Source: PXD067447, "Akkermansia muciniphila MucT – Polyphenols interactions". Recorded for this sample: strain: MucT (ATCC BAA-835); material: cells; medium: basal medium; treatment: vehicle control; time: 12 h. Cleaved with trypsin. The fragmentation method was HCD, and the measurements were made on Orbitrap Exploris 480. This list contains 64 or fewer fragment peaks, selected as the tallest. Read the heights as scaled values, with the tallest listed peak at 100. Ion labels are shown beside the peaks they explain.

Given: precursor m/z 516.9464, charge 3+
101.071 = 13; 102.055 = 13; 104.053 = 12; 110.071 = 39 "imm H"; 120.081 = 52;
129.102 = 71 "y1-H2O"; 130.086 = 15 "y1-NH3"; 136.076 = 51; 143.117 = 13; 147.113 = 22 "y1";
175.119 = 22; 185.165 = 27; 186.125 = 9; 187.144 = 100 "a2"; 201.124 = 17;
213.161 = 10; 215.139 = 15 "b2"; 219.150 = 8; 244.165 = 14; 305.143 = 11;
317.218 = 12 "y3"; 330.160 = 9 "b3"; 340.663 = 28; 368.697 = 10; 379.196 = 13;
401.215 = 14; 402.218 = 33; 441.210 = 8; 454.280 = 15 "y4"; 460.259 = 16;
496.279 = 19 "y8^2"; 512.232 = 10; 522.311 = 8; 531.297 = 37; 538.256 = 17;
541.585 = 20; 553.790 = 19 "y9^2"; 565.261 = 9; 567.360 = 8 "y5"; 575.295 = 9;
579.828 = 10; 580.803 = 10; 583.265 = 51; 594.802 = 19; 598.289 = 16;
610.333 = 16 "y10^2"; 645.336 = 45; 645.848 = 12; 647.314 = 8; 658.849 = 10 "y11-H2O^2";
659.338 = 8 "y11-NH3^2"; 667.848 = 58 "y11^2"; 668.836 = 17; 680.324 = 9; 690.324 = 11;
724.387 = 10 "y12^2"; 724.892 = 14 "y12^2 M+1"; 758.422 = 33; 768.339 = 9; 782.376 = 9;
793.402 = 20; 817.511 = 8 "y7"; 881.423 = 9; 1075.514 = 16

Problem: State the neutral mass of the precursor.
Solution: Applying (m/z − 1.00728) × 3 yields 1547.817 Da.

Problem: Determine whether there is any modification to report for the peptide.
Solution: Yes (propionamide on C6).

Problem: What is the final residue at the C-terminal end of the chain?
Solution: Lysine, written K.

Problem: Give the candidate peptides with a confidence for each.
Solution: TLDIDC(+71.04)HIIHGIK (prob. 90%)

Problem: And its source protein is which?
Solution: Cell division protein FtsA (ftsA, B2ULV3), residues 152 to 164.

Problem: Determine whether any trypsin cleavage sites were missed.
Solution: No missed sites.